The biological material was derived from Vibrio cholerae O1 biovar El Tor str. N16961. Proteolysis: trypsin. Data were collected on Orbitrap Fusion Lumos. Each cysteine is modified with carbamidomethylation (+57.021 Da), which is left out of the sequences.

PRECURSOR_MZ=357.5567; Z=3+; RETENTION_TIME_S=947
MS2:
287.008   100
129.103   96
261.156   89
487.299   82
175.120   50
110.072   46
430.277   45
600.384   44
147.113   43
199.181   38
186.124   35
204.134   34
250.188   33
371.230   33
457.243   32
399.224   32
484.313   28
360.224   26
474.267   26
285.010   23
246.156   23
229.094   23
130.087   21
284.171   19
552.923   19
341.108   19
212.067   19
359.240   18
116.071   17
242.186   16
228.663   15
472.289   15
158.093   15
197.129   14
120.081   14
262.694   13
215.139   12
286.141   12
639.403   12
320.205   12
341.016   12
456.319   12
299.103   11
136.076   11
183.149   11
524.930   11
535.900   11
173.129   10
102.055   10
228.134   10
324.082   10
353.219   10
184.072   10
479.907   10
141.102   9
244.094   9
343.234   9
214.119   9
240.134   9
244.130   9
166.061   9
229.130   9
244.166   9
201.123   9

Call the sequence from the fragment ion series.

Given a precursor m/z of 357.5567 and a charge of 3+, the neutral mass equals 1069.648 Da.

y series (read from the C-terminus; start 19.018, water plus a proton):
y1 147.113: +128.095 = K
y2 204.134: +57.021 = G
y3 261.156: +57.022 = G
y4 360.224: +99.068 = V
y5 474.267: +114.043 = N
How far from the last y ion to MH+? 596.39 = a gap, not read here

With a proton (1.007) as the starting point, the b ladder from the N-terminus reads:
b2 242.186: +241.179 = possibly K + L/I (order not shown)
b3 371.230: +129.044 = E
b4 484.313: +113.083 = L/I

Given the precursor mass, the b ion at 484.313 and the y ion at 474.267 break bonds that are 113.08 apart: L/I

The steps fix [gap 241.179]ELLNVGGK, where a mass stands for residues that they leave open. Any L could be I.

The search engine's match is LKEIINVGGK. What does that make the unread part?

241.179 Da is LK, whose residues add up to 241.179.
Peptide mass: 1069.650 Da (calculated).

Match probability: 0.99
Marked peaks: 102.055 Imm-E; 129.103 y1-18; 130.087 y1-17; 147.113 y1; 186.124 y2-18; 204.134 y2; 214.119 VGG internal; 242.186 b2; 244.130 y3-17; 261.156 y3; 343.234 a3; 353.219 b3-18; 360.224 y4; 371.230 b3; 456.319 a4; 457.243 y5-17; 474.267 y5; 484.313 b4